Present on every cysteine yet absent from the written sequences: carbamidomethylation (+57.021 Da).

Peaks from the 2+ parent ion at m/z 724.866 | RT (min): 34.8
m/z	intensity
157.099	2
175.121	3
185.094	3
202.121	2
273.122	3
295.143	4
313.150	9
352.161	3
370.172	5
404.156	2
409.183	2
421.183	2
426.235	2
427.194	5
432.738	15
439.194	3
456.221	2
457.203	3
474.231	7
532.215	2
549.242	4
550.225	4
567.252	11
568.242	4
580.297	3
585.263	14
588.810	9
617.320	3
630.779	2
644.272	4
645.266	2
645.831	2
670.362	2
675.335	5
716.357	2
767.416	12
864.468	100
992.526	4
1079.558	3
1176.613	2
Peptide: SAGGPSQPPGGGGPGIR
Confidence in the match: 0.99
Other possibilities: none close
Modified residues: none; Monoisotopic mass: 1447.7168 Da; Cleavages seen: 9 of 16; Source protein: Far upstream element-binding protein 2 (KHSRP, Q92945); Position in protein: 54-70; Organism: Homo sapiens; Order taken from the database: S1-A2, G10-I16
Fragment annotation:
y1: 175.121
b4: 273.122
int(PSQ): 313.150
b5-H2O: 352.161
b5: 370.172
y10^2+: 432.738
b6-H2O: 439.194
b6: 457.203
b7-H2O: 567.252
b7-NH3: 568.242
y13-NH3^2+: 580.297
b7: 585.263
y13^2+: 588.810
y14^2+: 617.320
y15^2+: 645.831
y8: 670.362
prec-NH3^2+: 716.357
y9: 767.416
y10: 864.468
y11: 992.526
y12: 1079.558
y13: 1176.613

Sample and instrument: The origin of the sample is Homo sapiens. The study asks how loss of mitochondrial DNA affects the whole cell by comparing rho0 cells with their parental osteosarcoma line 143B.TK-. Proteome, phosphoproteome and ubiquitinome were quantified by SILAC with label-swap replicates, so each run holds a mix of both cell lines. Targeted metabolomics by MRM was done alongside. The fragments were produced by HCD.